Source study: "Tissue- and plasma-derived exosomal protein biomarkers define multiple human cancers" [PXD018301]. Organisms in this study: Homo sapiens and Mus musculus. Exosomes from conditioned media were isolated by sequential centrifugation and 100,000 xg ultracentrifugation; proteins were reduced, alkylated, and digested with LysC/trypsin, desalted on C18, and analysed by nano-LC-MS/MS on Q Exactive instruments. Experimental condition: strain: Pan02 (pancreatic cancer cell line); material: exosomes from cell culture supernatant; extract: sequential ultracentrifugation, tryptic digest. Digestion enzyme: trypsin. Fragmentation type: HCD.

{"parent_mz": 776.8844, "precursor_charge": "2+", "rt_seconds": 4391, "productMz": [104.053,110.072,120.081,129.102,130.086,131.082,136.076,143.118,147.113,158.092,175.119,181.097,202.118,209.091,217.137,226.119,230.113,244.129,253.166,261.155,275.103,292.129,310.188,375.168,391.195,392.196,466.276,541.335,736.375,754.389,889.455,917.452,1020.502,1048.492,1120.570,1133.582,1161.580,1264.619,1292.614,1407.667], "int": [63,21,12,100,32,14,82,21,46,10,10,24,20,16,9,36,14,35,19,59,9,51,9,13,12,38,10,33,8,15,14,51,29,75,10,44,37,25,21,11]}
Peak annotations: y1 = 147.11, y2 = 261.16, y3 = 392.20, b5 = 754.39, b6 = 917.45, b7 = 1048.49, b8 = 1161.58, b9 = 1292.61, y1-H2O = 129.10, y1-NH3 = 130.09, y2-NH3 = 244.13, y3-NH3 = 375.17, b2-NH3 = 310.19, b5-H2O = 736.38, a1 = 143.12, a6 = 889.46, a7 = 1020.50, a8 = 1133.58, a9 = 1264.62, immonium M = 104.05, immonium Y = 136.08
Candidates, best first:
#1 [Carbamidomethyl]-IRYYTYMIMNK, probability 50%
Measured neutral mass: 1551.754 Da